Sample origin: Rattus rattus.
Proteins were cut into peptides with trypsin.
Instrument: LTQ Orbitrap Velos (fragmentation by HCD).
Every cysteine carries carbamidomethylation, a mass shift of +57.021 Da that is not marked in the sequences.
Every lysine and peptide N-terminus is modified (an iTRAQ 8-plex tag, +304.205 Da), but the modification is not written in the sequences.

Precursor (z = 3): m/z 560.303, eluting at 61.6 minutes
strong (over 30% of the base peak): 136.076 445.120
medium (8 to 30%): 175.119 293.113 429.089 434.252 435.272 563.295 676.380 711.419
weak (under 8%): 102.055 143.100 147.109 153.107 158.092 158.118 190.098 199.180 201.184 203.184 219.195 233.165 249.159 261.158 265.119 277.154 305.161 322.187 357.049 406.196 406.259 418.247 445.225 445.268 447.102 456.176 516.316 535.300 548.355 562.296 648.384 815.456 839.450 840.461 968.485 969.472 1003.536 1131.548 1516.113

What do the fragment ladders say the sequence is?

The precursor's neutral mass is 1677.887 Da, given m/z 560.303 and charge 3+.

The y series is read from the C-terminus and starts from water plus a proton (19.018):
y1 175.119: +156.101 = R
y2 322.187: +147.068 = F
y3 435.272: +113.085 = L/I
y4 548.355: +113.083 = L/I
y5 711.419: +163.064 = Y
y6 840.461: +129.042 = E
y7 1003.536: +163.075 = Y
From the last y ion to the whole peptide (MH+): 675.36 = residues left unassigned

Beginning at a proton (1.007), read the b ions from the N-terminus:
b1 434.252: +433.245 = E with the terminal +304.21
b2 563.295: +129.043 = E
b3 676.380: +113.085 = L/I
b4 839.450: +163.070 = Y
b5 968.485: +129.035 = E
b6 1131.548: +163.063 = Y

Peptide matched to the spectrum: EEIYEYIIFR, computed mass 1677.892 Da. The ladders do not distinguish L from I.

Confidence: very high
Matched peaks: [(175.119, "y1"), (322.187, "y2"), (435.272, "y3"), (548.355, "y4"), (711.419, "y5"), (840.461, "y6"), (1003.536, "y7"), (434.252, "b1"), (563.295, "b2"), (676.380, "b3"), (839.450, "b4"), (968.485, "b5"), (1131.548, "b6"), (158.092, "y1-NH3"), (305.161, "y2-NH3"), (418.247, "y3-NH3"), (406.259, "a1"), (535.300, "a2"), (648.384, "a3"), (233.165, "IF-CO internal"), (249.159, "IY-CO internal"), (261.158, "IF internal"), (265.119, "YE-CO internal"), (277.154, "IY internal"), (293.113, "YE internal"), (406.196, "EIY internal"), (456.176, "YEY internal"), (102.055, "Imm-E"), (136.076, "Imm-Y"), (969.472, "b5 M+1")]